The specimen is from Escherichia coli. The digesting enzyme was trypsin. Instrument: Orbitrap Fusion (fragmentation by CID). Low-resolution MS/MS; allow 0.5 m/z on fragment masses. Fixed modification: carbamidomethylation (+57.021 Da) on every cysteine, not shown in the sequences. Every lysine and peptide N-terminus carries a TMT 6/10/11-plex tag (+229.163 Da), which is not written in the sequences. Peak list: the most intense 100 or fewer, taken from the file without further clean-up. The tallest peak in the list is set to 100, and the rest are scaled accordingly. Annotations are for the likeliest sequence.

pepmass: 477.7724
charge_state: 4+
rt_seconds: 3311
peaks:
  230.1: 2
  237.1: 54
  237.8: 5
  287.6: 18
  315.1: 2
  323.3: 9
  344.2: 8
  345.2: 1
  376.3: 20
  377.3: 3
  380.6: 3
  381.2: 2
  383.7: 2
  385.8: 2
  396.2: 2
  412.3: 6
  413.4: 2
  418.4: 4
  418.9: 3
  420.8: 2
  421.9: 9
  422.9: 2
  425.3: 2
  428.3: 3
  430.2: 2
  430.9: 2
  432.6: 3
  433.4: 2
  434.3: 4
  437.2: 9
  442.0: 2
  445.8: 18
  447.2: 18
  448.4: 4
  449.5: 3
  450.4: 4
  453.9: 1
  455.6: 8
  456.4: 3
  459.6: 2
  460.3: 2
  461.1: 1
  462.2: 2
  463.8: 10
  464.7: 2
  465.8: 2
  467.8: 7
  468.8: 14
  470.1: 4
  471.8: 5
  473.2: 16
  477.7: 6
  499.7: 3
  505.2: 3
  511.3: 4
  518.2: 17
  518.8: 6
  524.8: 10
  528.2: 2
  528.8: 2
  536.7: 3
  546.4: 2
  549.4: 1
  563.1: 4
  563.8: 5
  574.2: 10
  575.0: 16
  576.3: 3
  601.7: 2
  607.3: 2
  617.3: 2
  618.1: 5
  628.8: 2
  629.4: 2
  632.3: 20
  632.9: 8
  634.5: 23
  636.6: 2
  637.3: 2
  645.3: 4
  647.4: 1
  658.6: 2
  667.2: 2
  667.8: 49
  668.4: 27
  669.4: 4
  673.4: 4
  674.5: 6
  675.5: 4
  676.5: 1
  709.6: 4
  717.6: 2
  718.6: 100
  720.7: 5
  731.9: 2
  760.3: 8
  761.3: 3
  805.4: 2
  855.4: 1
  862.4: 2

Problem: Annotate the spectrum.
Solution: b11²⁺ (718.6) | y2²⁺ (237.1) | y10²⁺ (667.8) | b9²⁺ (634.5) | y1 (376.3) | y9²⁺ (632.3) | b3²⁺ (287.6) | y10³⁺ (445.8) | a2 (447.2) | y7²⁺ (518.2) | y8²⁺ (575.0) | b3 (574.2) | b6²⁺ (437.2) | y9³⁺ (421.9) | b4²⁺ (323.3) | b1 (344.2) | b5 (760.3) | b4 (645.3) | b5 M+1 (761.3) | y1 M+1 (377.3)

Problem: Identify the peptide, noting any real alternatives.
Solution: NMVADLWHAPAPK (confidence 0.99)

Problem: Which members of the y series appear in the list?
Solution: y1, y2, y7, y8, y9 and y10.

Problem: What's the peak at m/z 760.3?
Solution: m/z 760.3 is b5: the first 5 residues (NMVAD), charge 1+.

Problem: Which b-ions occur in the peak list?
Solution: b1, b3, b4, b5, b6, b9 and b11.